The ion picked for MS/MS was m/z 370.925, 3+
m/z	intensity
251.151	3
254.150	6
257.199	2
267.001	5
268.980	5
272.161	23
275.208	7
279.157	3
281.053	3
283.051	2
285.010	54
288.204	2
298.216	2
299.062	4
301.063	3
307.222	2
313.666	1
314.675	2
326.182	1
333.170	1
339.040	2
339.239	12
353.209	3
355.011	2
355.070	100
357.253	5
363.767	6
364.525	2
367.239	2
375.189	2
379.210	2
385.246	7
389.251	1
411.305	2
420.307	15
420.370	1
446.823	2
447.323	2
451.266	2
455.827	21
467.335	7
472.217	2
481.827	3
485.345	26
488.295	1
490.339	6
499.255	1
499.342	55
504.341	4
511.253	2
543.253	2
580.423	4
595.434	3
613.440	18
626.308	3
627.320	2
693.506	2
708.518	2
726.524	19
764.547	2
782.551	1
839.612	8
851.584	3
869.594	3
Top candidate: LSALIKPLKK (0.99)
Modifications: none
Formula: C53H99N13O12
Backbone bonds with an ion: 7 of 9
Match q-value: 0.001
From protein: Ribosome-binding ATPase YchF (ychF, Q1DF97)
Position in protein: 54-63
Taxon: Myxococcus xanthus
Measured neutral mass: 1109.753 Da
Identified fragments: y9++ 499.342, y4 485.345, b3 272.161, y8++ 455.827, y6 726.524, y5 613.440, y7++ 420.307, int IKP 339.239, y7 839.612, b4 385.246, y2 275.208, y4-H2O 467.335, y9-H2O++ 490.339, b3-H2O 254.150, y6++ 363.767, a4 357.253, y2-H2O 257.199, b4-H2O 367.239, y5++ 307.222

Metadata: The specimen is from Myxococcus xanthus DK 1622. The study asks how the phosphorylated single-domain response regulator EpsW activates exopolysaccharide biosynthesis in Myxococcus xanthus. It compares whole-cell proteomes of an epsW deletion mutant and wild type, and uses MiniTurbo proximity labelling (mTurbo-EpsW versus an sfGFP-mTurbo control) in wild type, difE and difD difG mutant backgrounds to find EpsW interaction partners. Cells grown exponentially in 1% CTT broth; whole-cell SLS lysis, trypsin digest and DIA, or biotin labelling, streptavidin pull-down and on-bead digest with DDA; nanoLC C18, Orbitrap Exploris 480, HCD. The sample: strain: DK1622 background; material: cells. Digestion enzyme: trypsin. Data were collected with HCD fragmentation on Orbitrap Exploris 480.